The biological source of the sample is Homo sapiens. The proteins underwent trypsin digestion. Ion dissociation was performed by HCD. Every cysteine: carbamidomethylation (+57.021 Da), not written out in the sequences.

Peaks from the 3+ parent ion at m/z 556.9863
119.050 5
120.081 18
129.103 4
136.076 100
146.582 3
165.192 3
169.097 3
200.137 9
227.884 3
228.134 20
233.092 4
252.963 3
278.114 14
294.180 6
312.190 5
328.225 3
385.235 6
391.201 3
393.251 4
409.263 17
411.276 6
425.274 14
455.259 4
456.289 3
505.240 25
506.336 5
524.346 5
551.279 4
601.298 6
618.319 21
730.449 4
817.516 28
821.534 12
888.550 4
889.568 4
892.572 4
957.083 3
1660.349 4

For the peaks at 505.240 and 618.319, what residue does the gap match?
The separation is 113.079, consistent with leucine or isoleucine (L/I) at residue mass 113.084.

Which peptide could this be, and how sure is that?
  YNINIYAPTLLVFK [0.99]

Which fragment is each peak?
imm. F 120.081, y1-H2O 129.103, imm. Y 136.076, int(AP) 169.097, int(NI-CO) 200.137, int(NI) 228.134, b2 278.114, y2 294.180, int(PTL) 312.190, int(TLL) 328.225, b3 391.201, y3 393.251, y7^2 409.263, int(PTLL) 425.274, int(NINI) 455.259, b4 505.240, y4 506.336, int(PTLLV) 524.346, b5-NH3 601.298, b5 618.319, y7 817.516, y8 888.550

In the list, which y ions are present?
y2, y3, y4, y7 and y8.

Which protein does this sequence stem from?
DnaJ homolog subfamily C member 16 (DNAJC16, Q9Y2G8), residues 317 to 330.

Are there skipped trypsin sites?
Zero missed sites.

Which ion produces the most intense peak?
m/z 136.076 is due to imm. Y, that is, the immonium ion of tyrosine.